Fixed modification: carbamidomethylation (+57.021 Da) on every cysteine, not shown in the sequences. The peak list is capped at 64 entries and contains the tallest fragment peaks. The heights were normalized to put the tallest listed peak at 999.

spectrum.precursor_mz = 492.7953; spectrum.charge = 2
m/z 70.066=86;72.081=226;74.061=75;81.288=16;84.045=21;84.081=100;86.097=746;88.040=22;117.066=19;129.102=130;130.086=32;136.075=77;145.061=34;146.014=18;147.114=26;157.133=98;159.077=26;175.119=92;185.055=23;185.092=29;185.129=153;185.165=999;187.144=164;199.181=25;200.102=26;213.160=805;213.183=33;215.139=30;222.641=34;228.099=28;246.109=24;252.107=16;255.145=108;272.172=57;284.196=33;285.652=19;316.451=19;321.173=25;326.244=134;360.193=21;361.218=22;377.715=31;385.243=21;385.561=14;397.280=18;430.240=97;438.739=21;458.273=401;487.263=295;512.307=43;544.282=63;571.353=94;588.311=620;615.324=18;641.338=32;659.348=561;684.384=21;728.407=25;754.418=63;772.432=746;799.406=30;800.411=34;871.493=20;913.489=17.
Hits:
1) LVLATGGTPR, 99%
Theoretical neutral mass: 983.5764 Da
Precursor error: -0.3 ppm
Bond coverage: 8 of 9
Residues the ladder does not order: G7-T8
Peak annotations:
m/z 70.066: Imm-P
m/z 72.081: Imm-V
m/z 74.061: Imm-T
m/z 86.097: Imm-L/I
m/z 157.133: int(LA-CO)
m/z 159.077: int(TG)
m/z 175.119: y1
m/z 185.129: int(LA)
m/z 185.165: a2
m/z 213.160: b2
m/z 255.145: y2-NH3
m/z 272.172: y2
m/z 284.196: int(VLA)
m/z 285.652: y6-H2O++
m/z 321.173: y7-H2O++
m/z 326.244: b3
m/z 377.715: y8-H2O++
m/z 385.243: int(VLAT)
m/z 397.280: b4
m/z 430.240: y4
m/z 487.263: y5
m/z 588.311: y6
m/z 641.338: y7-H2O
m/z 659.348: y7
m/z 754.418: y8-H2O
m/z 772.432: y8
m/z 871.493: y9

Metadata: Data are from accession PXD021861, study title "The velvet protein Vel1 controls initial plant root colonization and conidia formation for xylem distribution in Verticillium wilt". The sample is from Verticillium dahliae JR2. Experimental condition: strain: JR2; material: mycelium; medium: potato dextrose medium; time: 72 h growth; extract: GFP-Trap affinity pull-down. Digestion: trypsin. The instrument was Q Exactive HF. Fragment peaks have been charge-reduced to 1+ wherever their charge could be determined.